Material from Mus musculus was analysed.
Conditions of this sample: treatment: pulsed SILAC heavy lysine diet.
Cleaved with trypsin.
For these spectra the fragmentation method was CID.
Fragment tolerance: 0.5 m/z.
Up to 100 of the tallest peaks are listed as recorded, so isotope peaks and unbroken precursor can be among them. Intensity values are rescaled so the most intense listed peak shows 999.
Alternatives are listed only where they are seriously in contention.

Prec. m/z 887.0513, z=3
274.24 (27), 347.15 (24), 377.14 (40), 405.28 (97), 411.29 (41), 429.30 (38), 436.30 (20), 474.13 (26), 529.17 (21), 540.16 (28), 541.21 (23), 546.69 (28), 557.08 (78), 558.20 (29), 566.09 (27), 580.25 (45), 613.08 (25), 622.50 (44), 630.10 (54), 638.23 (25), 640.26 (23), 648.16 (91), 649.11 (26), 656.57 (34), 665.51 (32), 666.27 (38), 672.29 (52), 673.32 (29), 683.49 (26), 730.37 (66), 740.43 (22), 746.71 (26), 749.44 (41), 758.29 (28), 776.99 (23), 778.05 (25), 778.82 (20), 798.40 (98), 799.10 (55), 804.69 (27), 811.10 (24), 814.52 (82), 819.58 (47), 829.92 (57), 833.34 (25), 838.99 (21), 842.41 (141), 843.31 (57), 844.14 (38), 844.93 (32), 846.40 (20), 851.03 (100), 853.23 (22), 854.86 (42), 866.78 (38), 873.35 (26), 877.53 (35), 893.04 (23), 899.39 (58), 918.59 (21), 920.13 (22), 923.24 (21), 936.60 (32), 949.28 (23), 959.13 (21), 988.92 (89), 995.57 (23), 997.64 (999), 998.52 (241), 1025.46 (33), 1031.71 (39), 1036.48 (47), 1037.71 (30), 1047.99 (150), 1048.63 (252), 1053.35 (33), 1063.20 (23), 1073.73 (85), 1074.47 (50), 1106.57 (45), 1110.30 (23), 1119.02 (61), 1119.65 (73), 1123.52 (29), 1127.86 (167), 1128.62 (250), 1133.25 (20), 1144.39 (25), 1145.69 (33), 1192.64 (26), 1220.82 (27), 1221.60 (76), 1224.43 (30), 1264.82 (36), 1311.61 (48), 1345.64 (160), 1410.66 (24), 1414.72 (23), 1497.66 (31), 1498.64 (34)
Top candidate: MSGEC[Carbamidomethyl]TPNVSVSVSTSHTSMSGSSSR [high, 99%]
Calculated mass: 2658.1320 Da
Mass error: +0.0 ppm
Matched intensity: 41%
Bonds covered: 17 of 25
Neutral mass: 2658.132 Da
Fragment annotation: 436.30 is y4; 580.25 is y6; 798.40 is y8; 899.39 is y9; 1036.48 is y10; 1123.52 is y11; 1224.43 is y12; 1311.61 is y13; 1410.66 is y14; 1497.66 is y15; 749.44 is y15++; 799.10 is y16++; 842.41 is y17++; 997.64 is y20++; 1047.99 is y21++; 1127.86 is y22++; 1192.64 is y23++; 814.52 is y24+++; 405.28 is b4; 666.27 is b6; 648.16 is b6-H2O or y13-NH3++; 988.92 is y20-H2O++ or y20-NH3++; 1498.64 is y15 M+1